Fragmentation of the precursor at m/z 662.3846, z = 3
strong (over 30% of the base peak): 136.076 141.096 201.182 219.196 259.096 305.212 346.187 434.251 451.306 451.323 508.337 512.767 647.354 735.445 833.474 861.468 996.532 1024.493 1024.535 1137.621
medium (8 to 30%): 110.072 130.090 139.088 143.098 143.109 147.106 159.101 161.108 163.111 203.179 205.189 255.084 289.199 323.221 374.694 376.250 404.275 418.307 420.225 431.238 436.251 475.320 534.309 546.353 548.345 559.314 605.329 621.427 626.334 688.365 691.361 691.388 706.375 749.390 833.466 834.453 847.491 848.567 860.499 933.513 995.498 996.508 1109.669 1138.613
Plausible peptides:
- (+304.21)-RN(+0.98)DGIYIINLGK(+304.21) - 0.98
PTMs: an iTRAQ 8-plex tag on the N-terminus, deamidation on N2 and an iTRAQ 8-plex tag on K12 | Molecular formula: C75[13C]14H149N23[15N]2O25 | Share of listed intensity explained: 37% | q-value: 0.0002 | Precursor neutral mass: 1984.132 Da | Stretches of unproven order: R1-D3, I8-N9
Assigned peaks:
* 451.323 = y1
* 512.767 = b6++
* 136.076 = Y immonium
* 508.337 = y2
* 861.468 = b5
* 1024.535 = b6
* 833.474 = a5
* 1137.621 = b7
* 346.187 = b3++
* 305.212 = cleaved tag
* 996.532 = a6
* 621.427 = y3
* 691.361 = b3
* 431.238 = b5++
* 548.345 = a2
* 374.694 = b4++
* 848.567 = y5
* 559.314 = b2-NH3

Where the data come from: The origin of the sample is Arachis hypogaea. Conditions of this sample: run type: fraction series; material: shell; extract: high-pH reversed-phase peptide fraction; itraq channels: mixed treatment conditions. Proteins were cut into peptides with trypsin. Spectra from TripleTOF 5600.